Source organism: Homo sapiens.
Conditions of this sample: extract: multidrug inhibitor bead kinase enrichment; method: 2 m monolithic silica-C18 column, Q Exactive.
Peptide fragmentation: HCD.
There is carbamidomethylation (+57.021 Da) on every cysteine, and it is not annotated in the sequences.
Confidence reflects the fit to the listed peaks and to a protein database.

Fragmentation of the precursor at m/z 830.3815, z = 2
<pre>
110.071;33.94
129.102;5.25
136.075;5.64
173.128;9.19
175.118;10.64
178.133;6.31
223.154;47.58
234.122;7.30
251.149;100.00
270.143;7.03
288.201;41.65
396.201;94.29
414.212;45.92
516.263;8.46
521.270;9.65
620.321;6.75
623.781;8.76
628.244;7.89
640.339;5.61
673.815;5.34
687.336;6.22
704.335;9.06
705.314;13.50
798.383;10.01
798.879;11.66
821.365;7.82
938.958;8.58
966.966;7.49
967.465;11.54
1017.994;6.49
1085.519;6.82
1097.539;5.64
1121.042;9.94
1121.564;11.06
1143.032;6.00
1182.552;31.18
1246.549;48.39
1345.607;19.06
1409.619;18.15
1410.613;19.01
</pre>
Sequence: HLYPGEVCPGM(+15.99)DIR
Match probability: 90%
Mass error: -3.6 ppm
Neutral mass: 1658.748 Da
Order not shown by the fragments: H1-L2, P4-C8, P9-D12
Annotation: 110.071 (imm. H), 136.075 (imm. Y), 175.118 (y1), 223.154 (a2), 251.149 (b2), 288.201 (y2), 396.201 (b3-H2O), 414.212 (b3), 623.781 (y11²⁺), 640.339 (y6-CH4SO), 704.335 (y6), 705.314 (y12²⁺), 798.383 (prec-CH4SO²⁺), 798.879 (prec-CH4SO²⁺ isotope), 1182.552 (y11-CH4SO), 1246.549 (y11), 1345.607 (y12-CH4SO), 1409.619 (y12), 1410.613 (y12 isotope)